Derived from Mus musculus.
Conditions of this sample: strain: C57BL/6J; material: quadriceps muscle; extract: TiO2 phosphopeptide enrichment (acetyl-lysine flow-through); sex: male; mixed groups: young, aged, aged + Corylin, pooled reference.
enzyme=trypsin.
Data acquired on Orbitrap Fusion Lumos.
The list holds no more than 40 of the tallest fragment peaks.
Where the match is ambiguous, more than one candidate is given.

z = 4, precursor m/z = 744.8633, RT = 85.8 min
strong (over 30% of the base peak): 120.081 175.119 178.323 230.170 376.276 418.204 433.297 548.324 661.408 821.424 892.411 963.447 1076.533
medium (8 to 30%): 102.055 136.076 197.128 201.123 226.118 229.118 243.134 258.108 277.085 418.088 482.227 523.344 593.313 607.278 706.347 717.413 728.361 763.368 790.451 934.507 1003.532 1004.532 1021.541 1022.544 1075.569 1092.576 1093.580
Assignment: (tmt)-LC(mmts)DVGEAIQEVM(ox)ESYEVEIDGK(tmt), probability 99%
PTMs: a TMT 6/10/11-plex tag on the N-terminus, methylthio (MMTS) blocking on C2, oxidation on M12 and a TMT 6/10/11-plex tag on K22 | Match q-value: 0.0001 | Taxon: Mus musculus | Measured neutral mass: 2975.424 Da | Order taken from the database: L1-D3, Q9-V17
Assigned peaks:
mz,ion
102.055,immonium E
136.076,immonium Y
201.123,int(EV-CO)
229.118,int(EV)
230.170,cleaved tag
243.134,int(EI)
258.108,int(QE)
277.085,int(M(ox)E)
376.276,y1
433.297,y2
548.324,y3
607.278,b3
661.408,y4
706.347,b4
763.368,b5
790.451,y5
892.411,b6
963.447,b7
1076.533,b8